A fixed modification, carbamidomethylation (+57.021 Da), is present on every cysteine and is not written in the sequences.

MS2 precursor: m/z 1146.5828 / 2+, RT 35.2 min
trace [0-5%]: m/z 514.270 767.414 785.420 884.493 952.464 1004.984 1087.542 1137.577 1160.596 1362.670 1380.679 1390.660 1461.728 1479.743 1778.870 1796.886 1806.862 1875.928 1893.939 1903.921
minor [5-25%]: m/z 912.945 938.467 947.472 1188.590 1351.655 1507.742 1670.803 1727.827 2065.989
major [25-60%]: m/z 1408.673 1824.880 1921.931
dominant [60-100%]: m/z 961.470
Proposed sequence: LIGSPPGYVGYTEGGQLT[Formyl]EAVR 0.45; or LIGSPPGYVGYT[Formyl]EGGQLTEAVR 0.30
Positional isomers that this scan does not fully resolve.
Explained peaks for the first candidate:
mz,ion
961.470,y18++
1824.880,y17
1408.673,y13
1921.931,y18
1507.742,y14
1727.827,y16
1188.590,y11
2065.989,y20
1670.803,y15
1351.655,y12
912.945,y17++
1087.542,y10
952.464,y18-H2O++
514.270,int PPGYV
1903.921,y18-H2O
785.420,b8
884.493,b9
1004.984,y19++
1137.577,p-H2O++
1806.862,y17-H2O
767.414,b8-H2O
1390.660,y13-H2O

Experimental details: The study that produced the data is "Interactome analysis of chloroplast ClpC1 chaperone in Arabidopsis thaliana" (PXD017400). Sample source (organism): Arabidopsis thaliana. Enzyme: trypsin. Spectra from Q Exactive.